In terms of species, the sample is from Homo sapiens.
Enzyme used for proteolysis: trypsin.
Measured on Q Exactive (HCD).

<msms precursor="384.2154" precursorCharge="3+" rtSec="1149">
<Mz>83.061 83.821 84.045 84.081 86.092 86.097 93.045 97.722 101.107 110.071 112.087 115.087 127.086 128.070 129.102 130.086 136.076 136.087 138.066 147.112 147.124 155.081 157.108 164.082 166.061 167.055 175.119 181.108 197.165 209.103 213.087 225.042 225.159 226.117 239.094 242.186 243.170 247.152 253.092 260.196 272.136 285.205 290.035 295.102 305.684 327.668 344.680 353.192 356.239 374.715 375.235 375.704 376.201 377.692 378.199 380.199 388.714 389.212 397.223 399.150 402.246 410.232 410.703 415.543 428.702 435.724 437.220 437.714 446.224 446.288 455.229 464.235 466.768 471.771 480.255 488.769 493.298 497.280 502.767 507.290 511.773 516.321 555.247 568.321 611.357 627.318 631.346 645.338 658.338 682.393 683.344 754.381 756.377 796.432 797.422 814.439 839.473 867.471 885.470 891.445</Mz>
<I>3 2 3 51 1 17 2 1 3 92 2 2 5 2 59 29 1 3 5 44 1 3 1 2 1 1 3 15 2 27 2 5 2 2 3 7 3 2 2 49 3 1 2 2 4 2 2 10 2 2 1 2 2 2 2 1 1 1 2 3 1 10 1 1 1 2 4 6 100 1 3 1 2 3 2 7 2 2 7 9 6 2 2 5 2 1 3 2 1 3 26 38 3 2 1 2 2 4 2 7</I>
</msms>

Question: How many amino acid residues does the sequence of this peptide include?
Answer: 10 amino acid residues.

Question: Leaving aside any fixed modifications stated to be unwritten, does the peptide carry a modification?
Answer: No, none to report.

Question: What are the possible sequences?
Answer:
  HAKRPDADLK (confidence 99%)

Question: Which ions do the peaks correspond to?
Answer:
  84.081 imm(K-17)
  86.097 imm(L/I)
  101.107 imm(K)
  110.071 imm(H)
  112.087 imm(R-17)
  129.102 y1-18
  130.086 y1-17
  147.112 y1
  181.108 a2
  209.103 b2
  213.087 internal PD
  242.186 y2-18
  243.170 y2-17
  247.152 b4^2
  260.196 y2
  285.205 internal KR
  344.680 b6-17^2
  353.192 b6^2
  356.239 internal AKR
  380.199 b7-17^2
  388.714 b7^2
  399.150 internal PDAD
  437.220 b8-18^2
  437.714 b8-17^2
  446.224 b8^2
  471.771 y8^2
  493.298 b4
  497.280 internal KRPD
  502.767 b9^2
  507.290 y9^2
  658.338 y6
  796.432 y7-18
  814.439 y7
  891.445 b8

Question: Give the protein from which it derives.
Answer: Calnexin (CANX, P27824), residues 218 to 227.

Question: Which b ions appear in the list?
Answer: b2, b4, b6, b7, b8 and b9.

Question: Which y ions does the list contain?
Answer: y1, y2, y6, y7, y8 and y9.

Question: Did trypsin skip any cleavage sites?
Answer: 1, located after K3.